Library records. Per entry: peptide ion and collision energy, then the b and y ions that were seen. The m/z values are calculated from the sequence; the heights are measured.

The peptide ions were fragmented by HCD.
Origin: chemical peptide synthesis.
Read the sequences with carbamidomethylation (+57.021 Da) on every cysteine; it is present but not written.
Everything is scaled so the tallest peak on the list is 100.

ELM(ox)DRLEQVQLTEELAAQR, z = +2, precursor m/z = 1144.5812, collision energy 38
175.119 ... 60% = y1
243.134 ... 11% = b2
303.178 ... 10% = y2
374.215 ... 8% = y3
445.252 ... 11% = y4
558.336 ... 33% = y5
687.378 ... 31% = y6
693.373 ... 12% = y12²⁺
892.487 ... 100% = y15²⁺
917.469 ... 23% = y8
950.000 ... 19% = y16²⁺
1030.553 ... 21% = y9
1158.611 ... 24% = y10
1257.680 ... 22% = y11
1385.738 ... 28% = y12
1514.781 ... 21% = y13
1627.865 ... 22% = y14

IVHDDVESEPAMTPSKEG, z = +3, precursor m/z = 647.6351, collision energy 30
205.082 ... 3% = y2
259.134 ... 12% = y5²⁺
290.640 ... 2% = b5²⁺
309.658 ... 4% = y6²⁺
333.177 ... 14% = y3
350.219 ... 11% = b3
404.695 ... 5% = b7²⁺
420.209 ... 10% = y4
448.211 ... 4% = b8²⁺
459.223 ... 84% = y9²⁺
465.246 ... 5% = b4
512.733 ... 4% = b9²⁺
517.262 ... 100% = y5
561.259 ... 10% = b10²⁺
567.261 ... 2% = y11²⁺
580.273 ... 18% = b5
596.778 ... 5% = b11²⁺
618.309 ... 47% = y6
679.341 ... 33% = b6
712.822 ... 3% = b13²⁺
749.350 ... 34% = y7
796.343 ... 2% = y15²⁺
808.384 ... 41% = b7
820.387 ... 24% = y8
895.416 ... 23% = b8
917.440 ... 53% = y9
933.433 ... 2% = b17²⁺
1024.458 ... 55% = b9
1192.548 ... 16% = b11
1323.589 ... 2% = b12

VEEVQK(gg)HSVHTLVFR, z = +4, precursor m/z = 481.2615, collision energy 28
175.119 ... 5% = y1
229.118 ... 28% = b2
322.187 ... 5% = y2
358.161 ... 5% = b3
365.873 ... 2% = y9³⁺
386.727 ... 10% = y6²⁺
421.256 ... 14% = y3
429.886 ... 2% = b10³⁺
457.229 ... 2% = b4
463.569 ... 2% = b11³⁺
479.777 ... 8% = y8²⁺
489.272 ... 3% = y11³⁺
522.295 ... 21% = y12³⁺
534.340 ... 11% = y4
548.307 ... 18% = y9²⁺
565.309 ... 84% = y13³⁺
583.309 ... 8% = b14³⁺
608.323 ... 100% = y14³⁺
635.388 ... 17% = y5
669.375 ... 17% = y10²⁺
733.405 ... 16% = y11²⁺
772.446 ... 7% = y6
782.939 ... 11% = y12²⁺
847.460 ... 3% = y13²⁺
958.547 ... 3% = y8
1095.606 ... 2% = y9

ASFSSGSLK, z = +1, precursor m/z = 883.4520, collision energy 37
147.113 ... 22% = y1
159.076 ... 4% = b2
260.197 ... 11% = y2
404.250 ... 100% = y4
480.209 ... 9% = b5
725.383 ... 34% = y7
737.346 ... 9% = b8
812.415 ... 14% = y8

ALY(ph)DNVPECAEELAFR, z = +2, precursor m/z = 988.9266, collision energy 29
175.119 ... 2% = y1
185.128 ... 2% = b2
322.187 ... 2% = y2
393.224 ... 4% = y3
428.158 ... 7% = b3
506.309 ... 3% = y4
543.185 ... 5% = b4
611.282 ... 2% = y10²⁺
635.351 ... 2% = y5
657.228 ... 12% = b5
756.296 ... 20% = b6
764.394 ... 1% = y6
835.431 ... 2% = y7
995.461 ... 4% = y8
1124.504 ... 2% = y9
1221.557 ... 100% = y10
1320.625 ... 4% = y11
1434.668 ... 2% = y12
1549.695 ... 2% = y13

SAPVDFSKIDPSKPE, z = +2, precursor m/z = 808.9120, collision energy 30
148.060 ... 2% = y1
159.076 ... 3% = b2
245.113 ... 100% = y2
256.129 ... 7% = b3
355.198 ... 2% = b4
373.208 ... 7% = y3
460.240 ... 2% = y4
470.225 ... 2% = b5
557.293 ... 33% = y5
574.303 ... 1% = y10²⁺
617.293 ... 2% = b6
631.817 ... 4% = y11²⁺
672.320 ... 6% = y6
704.325 ... 2% = b7
729.877 ... 48% = y13²⁺
735.385 ... 3% = b14²⁺
765.396 ... 3% = y14²⁺
785.404 ... 3% = y7
832.420 ... 2% = b8
913.499 ... 4% = y8
945.504 ... 8% = b9
1000.531 ... 7% = y9
1060.531 ... 25% = b10
1147.599 ... 6% = y10
1244.616 ... 3% = b12
1262.626 ... 9% = y11
1361.695 ... 2% = y12
1372.711 ... 15% = b13
1458.747 ... 3% = y13

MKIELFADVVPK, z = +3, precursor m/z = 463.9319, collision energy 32
147.113 ... 8% = y1
244.166 ... 100% = y2
260.143 ... 5% = b2
343.234 ... 14% = y3
373.227 ... 4% = b3
388.221 ... 1% = y7²⁺
442.302 ... 12% = y4
502.269 ... 10% = b4
557.329 ... 25% = y5
615.353 ... 13% = b5
628.366 ... 29% = y6
762.422 ... 6% = b6
775.435 ... 7% = y7
948.486 ... 4% = b8

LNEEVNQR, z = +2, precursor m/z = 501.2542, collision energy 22
175.119 ... 7% = y1
228.134 ... 58% = b2
303.178 ... 9% = y2
357.177 ... 20% = b3
387.691 ... 4% = y6²⁺
417.220 ... 48% = y3
444.712 ... 25% = y7²⁺
486.219 ... 13% = b4
516.289 ... 49% = y4
585.288 ... 9% = b5
645.331 ... 44% = y5
774.374 ... 100% = y6
888.417 ... 26% = y7

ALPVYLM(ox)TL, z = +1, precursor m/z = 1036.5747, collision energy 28
185.128 ... 3% = b2
233.150 ... 2% = y2
282.181 ... 17% = b3
380.185 ... 24% = y3
381.250 ... 23% = b4
493.269 ... 15% = y4
544.313 ... 76% = b5
656.332 ... 22% = y5
657.397 ... 48% = b6
804.432 ... 25% = b7
852.454 ... 100% = y7
905.480 ... 13% = b8
965.538 ... 2% = y8

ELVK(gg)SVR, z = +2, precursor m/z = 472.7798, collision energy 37
175.119 ... 31% = y1
243.134 ... 21% = b2
274.187 ... 14% = y2
302.182 ... 4% = y4²⁺
351.716 ... 14% = y5²⁺
361.219 ... 100% = y3
408.259 ... 2% = y6²⁺
603.357 ... 92% = y4
702.426 ... 78% = y5
815.510 ... 5% = y6